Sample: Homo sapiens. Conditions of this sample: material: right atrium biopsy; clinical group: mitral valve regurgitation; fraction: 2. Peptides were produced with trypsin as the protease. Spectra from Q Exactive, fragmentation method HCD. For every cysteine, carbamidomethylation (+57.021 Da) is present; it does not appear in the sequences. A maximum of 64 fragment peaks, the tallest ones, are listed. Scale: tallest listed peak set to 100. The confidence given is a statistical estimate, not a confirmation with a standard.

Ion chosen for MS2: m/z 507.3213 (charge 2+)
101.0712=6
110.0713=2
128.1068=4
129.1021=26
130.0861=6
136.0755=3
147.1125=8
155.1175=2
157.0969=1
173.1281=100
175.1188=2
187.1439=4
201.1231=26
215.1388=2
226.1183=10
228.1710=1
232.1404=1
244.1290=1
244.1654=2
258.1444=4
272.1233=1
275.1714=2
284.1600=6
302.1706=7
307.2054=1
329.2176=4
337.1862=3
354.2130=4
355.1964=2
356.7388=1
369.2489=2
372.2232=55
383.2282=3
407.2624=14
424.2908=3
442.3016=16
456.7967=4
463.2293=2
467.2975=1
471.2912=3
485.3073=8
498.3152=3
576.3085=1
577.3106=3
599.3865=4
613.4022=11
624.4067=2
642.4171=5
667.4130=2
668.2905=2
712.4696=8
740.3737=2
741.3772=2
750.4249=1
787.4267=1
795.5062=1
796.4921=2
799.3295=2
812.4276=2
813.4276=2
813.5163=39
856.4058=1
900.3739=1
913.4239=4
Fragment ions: 147.1125 y1, 275.1714 y2, 372.2232 y3, 485.3073 y4, 613.4022 y5, 307.2054 y5^2+, 712.4696 y6, 356.7388 y6^2+, 813.5163 y7, 407.2624 y7^2+, 456.7967 y8^2+, 201.1231 b2, 302.1706 b3, 642.4171 b6, 129.1021 y1-H2O, 130.0861 y1-NH3, 258.1444 y2-NH3, 354.2130 y3-H2O, 355.1964 y3-NH3, 467.2975 y4-H2O, 795.5062 y7-H2O, 796.4921 y7-NH3, 284.1600 b3-H2O, 383.2282 b4-H2O, 624.4067 b6-H2O, 173.1281 a2, 498.3152 p-H2O^2+, 226.1183 internal-PQ, 228.1710 internal-VK, 329.2176 internal-TVK, 442.3016 internal-TVKI, 101.0712 immonium Q
Match: TVTVKIPQK
Certainty: 0.95
Other contenders: none
PTMs: none | Calculated mass: 1012.6281 Da | Precursor mass error: -0.0 ppm | Matched intensity: 85% | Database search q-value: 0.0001 | Measured neutral mass: 1012.628 Da | Stretches of unproven order: none